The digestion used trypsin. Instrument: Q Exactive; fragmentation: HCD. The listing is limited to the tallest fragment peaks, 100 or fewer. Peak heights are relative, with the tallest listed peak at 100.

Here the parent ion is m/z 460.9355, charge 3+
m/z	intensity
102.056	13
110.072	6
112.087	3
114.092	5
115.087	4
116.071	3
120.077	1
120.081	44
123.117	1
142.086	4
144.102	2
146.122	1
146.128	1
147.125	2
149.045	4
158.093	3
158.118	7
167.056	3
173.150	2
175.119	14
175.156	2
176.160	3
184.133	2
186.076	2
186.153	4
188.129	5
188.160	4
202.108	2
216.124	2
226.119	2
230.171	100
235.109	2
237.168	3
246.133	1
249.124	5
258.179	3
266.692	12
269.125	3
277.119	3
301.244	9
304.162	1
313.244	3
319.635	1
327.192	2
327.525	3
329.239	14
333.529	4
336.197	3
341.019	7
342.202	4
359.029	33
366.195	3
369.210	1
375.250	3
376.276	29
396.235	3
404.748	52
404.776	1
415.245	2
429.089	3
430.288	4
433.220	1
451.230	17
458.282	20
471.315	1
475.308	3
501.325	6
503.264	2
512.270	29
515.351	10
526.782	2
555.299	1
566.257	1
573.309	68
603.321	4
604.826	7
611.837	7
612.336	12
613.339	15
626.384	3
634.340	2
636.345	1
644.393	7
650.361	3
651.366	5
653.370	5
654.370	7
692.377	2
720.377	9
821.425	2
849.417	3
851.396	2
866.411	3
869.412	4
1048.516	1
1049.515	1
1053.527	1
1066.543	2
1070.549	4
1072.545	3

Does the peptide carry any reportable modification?
Yes. Modification entry: a TMT 6/10/11-plex tag on the N-terminus and a TMT 6/10/11-plex tag on K7.

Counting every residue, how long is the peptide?
A total of 7 residues.

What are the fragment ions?
376.276 y1 +K(tmt), 266.692 y2^2 +R, 404.748 y4^2 +FE, 526.782 y6^2 +ED, 329.239 b1 +(tmt)-V, 458.282 b2 +E, 573.309 b3 +D, 720.377 b4 +F, 849.417 b5 +E, 503.264 b6^2 +R, 515.351 y2-NH3, 258.179 y2-NH3^2, 644.393 y3-NH3, 396.235 y4-NH3^2, 555.299 b3-H2O, 301.244 a1, 430.288 a2, 821.425 a5, 433.220 int(FER), 102.056 imm E, 112.087 imm R-NH3, 120.081 imm F, 230.171 whole tag

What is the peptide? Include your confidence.
(tmt)-VEDFERK(tmt) (very high)